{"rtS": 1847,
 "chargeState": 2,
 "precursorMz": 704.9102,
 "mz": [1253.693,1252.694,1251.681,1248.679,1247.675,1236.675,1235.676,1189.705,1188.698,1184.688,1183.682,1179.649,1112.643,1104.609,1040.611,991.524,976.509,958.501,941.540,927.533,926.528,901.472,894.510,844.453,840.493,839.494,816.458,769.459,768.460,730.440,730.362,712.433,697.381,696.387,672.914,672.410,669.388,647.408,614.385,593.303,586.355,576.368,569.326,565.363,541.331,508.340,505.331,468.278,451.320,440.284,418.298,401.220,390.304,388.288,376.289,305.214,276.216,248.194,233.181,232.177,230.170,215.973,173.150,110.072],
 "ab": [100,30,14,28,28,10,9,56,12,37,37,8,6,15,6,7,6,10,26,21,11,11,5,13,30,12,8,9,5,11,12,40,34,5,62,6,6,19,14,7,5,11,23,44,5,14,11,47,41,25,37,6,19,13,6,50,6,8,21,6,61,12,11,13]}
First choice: [TMTpro]-YTQFGGK[TMTpro]
ID confidence: 0.99
Cleavages seen: 6 of 6
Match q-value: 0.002
Source protein: Proteasome subunit alpha type-4 (PSMA4, P25789)
Peptide ends: one end was not made by the enzyme
Fragment matches: 305.214 cleaved tag | 468.278 b1 | 565.363 y3 | 451.320 y1 | 712.433 y4 | 697.381 b3 | 840.493 y5 | 941.540 y6 | 440.284 a1 | 569.326 b2 | 508.340 y2 | 844.453 b4 | 901.472 b5 | 958.501 b6 | 816.458 a4 | 669.388 a3 | 541.331 a2 | 696.387 parent-NH3^2

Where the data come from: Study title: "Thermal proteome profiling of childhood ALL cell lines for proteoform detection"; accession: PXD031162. The origin of the sample is Homo sapiens. Digestion was done with trypsin. The fragmentation method was HCD, and the measurements were made on Q Exactive HF.